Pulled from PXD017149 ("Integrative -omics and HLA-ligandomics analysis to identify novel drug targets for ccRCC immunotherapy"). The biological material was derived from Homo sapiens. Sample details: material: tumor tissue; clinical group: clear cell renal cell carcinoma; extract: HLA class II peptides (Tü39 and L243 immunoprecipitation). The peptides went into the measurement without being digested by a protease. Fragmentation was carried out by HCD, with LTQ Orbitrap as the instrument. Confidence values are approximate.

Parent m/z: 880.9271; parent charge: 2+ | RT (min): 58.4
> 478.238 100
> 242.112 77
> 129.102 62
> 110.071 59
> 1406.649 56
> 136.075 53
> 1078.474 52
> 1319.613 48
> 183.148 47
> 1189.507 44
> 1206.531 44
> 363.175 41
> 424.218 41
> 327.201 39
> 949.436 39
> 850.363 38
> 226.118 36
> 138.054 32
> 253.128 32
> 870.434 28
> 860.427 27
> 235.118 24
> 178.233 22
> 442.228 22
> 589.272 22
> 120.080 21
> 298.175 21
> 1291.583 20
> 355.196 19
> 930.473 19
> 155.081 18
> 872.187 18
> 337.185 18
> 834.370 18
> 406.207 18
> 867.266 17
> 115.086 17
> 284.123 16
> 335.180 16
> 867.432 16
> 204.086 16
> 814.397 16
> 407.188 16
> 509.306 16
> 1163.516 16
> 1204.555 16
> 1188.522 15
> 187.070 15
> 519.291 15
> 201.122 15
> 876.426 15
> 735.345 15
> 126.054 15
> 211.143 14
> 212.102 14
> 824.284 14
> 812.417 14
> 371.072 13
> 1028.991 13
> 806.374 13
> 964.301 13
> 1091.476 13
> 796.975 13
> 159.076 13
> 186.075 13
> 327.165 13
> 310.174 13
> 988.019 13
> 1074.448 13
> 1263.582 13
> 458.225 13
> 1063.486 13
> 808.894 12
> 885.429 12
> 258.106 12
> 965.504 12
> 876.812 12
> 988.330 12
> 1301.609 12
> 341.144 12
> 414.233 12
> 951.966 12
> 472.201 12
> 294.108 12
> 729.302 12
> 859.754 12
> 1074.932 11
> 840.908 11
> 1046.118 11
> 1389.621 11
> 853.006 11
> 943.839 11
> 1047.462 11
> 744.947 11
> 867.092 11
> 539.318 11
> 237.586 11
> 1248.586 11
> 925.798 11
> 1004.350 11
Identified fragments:
110.071 immonium H
235.118 y2-H2O
242.112 b3
253.128 y2
298.175 internal-PLS
327.201 a4
337.185 b4-H2O
355.196 b4
363.175 y3-H2O
414.233 a5
424.218 b5-H2O
442.228 b5
458.225 internal-SLQE
472.201 internal-QEVD
478.238 y4
539.318 internal-PLSLQ
589.272 y5-NH3
735.345 y6
808.894 y14++
812.417 b8
850.363 y7
949.436 y8
1078.474 y9
1188.522 y10-H2O
1189.507 y10-NH3
1206.531 y10
1301.609 y11-H2O
1319.613 y11
1389.621 y12-NH3
1406.649 y12
Assignment: SGPLSLQEVDEQPQHP
Reliability: 99%
Calculated monoisotopic mass: 1759.8377 Da; Error: +1.1 ppm; Explained intensity: 45%; Bond coverage: 11 of 15; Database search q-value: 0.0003; From protein: Phosphatidylethanolamine-binding protein 1 (PEBP1, P30086); Location: 9-24; Neutral mass: 1759.840 Da; Stretches of unproven order: S1-G2, E11-Q12, P13-Q14, H15-P16